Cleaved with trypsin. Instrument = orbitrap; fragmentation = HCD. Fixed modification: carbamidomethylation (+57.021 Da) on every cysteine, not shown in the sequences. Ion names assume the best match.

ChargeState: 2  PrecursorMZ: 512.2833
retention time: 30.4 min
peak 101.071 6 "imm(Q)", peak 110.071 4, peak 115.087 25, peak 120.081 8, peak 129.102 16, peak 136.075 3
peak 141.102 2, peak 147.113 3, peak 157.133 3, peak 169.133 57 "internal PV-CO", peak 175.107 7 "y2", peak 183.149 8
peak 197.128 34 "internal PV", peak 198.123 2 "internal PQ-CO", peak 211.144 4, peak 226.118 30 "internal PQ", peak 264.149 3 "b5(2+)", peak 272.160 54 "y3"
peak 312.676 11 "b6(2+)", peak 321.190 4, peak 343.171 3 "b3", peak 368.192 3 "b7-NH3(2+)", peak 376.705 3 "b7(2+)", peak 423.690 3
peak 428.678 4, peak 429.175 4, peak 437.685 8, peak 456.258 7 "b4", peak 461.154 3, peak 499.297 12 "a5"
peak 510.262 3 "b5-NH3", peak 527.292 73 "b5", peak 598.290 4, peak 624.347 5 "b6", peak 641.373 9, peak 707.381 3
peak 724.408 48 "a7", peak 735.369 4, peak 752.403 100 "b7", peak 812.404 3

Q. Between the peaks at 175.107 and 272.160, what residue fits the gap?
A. The gap is 97.053, which matches proline (P), residue mass 97.053.

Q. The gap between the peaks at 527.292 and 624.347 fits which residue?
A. Taking the difference yields 97.055, in agreement with proline (P), residue mass 97.053.

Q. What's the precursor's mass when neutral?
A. Neutral mass: 1022.552 Da; formula: (m/z − 1.00728) × 2.

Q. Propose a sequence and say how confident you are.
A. RGELAPQPVG (confidence 0.99)

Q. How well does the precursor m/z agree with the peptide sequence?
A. Taking 512.2827 as the calculated m/z, the error equals +1.1 ppm.

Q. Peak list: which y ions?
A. y2 and y3.